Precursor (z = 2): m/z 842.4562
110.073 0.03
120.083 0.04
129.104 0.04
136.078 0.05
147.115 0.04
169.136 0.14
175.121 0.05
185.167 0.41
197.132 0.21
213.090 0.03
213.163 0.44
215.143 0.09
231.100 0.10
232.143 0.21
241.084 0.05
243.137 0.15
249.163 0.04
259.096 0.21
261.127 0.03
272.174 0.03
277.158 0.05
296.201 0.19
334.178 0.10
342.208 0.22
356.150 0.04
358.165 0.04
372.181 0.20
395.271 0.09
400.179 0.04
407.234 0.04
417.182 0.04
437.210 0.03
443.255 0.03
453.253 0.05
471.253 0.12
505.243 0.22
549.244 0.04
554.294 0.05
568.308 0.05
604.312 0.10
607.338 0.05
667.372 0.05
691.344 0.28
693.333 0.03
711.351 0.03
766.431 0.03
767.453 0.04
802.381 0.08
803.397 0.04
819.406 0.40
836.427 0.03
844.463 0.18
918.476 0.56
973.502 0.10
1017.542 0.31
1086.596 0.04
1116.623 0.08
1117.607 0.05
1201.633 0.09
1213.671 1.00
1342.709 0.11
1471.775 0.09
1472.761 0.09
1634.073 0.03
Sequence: VLEQ(deam)PVVVQSVGTDGR
Conf.: very strong
Modifications: deamidation on Q4
Monoisotopic mass: 1682.8839 Da
Precursor mass error: +8.3 ppm
Bonds covered: 12 of 15
Protein: Large ribosomal subunit protein mL37 (MRPL37, Q9BZE1)
Location: 335-350
Species: Homo sapiens
Precursor neutral mass: 1682.898 Da
Identified fragments: y1 175.121; y2 232.143; y5 505.243; y6 604.312; y7 691.344; y8 819.406; y9 918.476; y10 1017.542; y11 1116.623; y12 1213.671; y12^2+ 607.338; y13 1342.709; y14 1471.775; b2 213.163; b3 342.208; b4 471.253; b5 568.308; b6 667.372; y8-17 802.381; a2 185.167; a4 443.255; internal-PV-28 169.136; internal-PV 197.132; internal-LE-28 215.143; internal-EQ(deam)-28 231.100; internal-EQ(deam)-18 241.084; internal-LE 243.137; internal-EQ(deam) 259.096; internal-PVV 296.201; internal-EQ(deam)P 356.150; internal-LEQ(deam) 372.181; internal-PVVV 395.271

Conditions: The material is from Homo sapiens. Proteolysis was carried out with trypsin. Fragmentation = HCD.